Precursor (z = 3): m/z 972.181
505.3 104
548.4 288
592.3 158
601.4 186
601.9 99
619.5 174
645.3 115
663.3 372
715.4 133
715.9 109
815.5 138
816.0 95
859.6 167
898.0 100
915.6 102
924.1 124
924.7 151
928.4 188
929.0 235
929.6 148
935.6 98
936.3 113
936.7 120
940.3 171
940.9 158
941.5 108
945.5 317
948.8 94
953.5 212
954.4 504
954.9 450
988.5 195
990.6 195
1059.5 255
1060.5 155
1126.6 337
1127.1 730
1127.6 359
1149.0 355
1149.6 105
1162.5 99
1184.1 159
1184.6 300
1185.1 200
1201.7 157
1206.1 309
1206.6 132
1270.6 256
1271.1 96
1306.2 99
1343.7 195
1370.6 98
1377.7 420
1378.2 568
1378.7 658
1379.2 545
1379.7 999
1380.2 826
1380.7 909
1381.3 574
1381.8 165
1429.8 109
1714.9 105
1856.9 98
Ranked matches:
- [TMTpro]-AESAPVEAPEAEVEPERAEAPK[TMTpro] | 99%
Modified residues: a TMTpro tag on the N-terminus and a TMTpro tag on K22
Molecular formula: C114[13C]14H206N28[15N]4O44
Calculated mass: 2913.5217 Da
Share of listed intensity explained: 29%
Backbone bonds with an ion: 12 of 21
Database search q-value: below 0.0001
Observed mass: 2913.521 Da
Residues the ladder does not order: P5-V6, P9-E10, A11-E12, V13-E14, P15-E19, P21-K22
Ions assigned:
| m/z | ion |
|---|---|
| 1127.1 | y18^2 |
| 663.3 | b4 |
| 1149.0 | b19^2 |
| 1206.1 | y20^2 |
| 548.4 | y2 |
| 1270.6 | y21^2 |
| 1059.5 | b8 |
| 988.5 | b7 |
| 928.4 | y14^2 |
| 601.4 | y3-H2O or y8^2 |
| 619.5 | y3 |
| 859.6 | b6 |
| 1184.1 | b20^2 |
| 592.3 | b3 |
| 1201.7 | y8 |
| 1060.5 | b8+i |
| 815.5 | y12^2 |
| 715.4 | y10^2 |
| 645.3 | b4-H2O |
| 1429.8 | y10 |
| 505.3 | b2 |
| 1162.5 | y19^2 |

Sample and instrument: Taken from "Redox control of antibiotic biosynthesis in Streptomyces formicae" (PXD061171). Species sampled: Streptomyces formicae. Sample details: material: whole-cell biomass; medium: SFM agar; time: 5 days growth. The protease here was trypsin. Instrument used: Orbitrap Eclipse. Fragmentation used: CID. The fragment scans are low resolution (about ±0.5 m/z).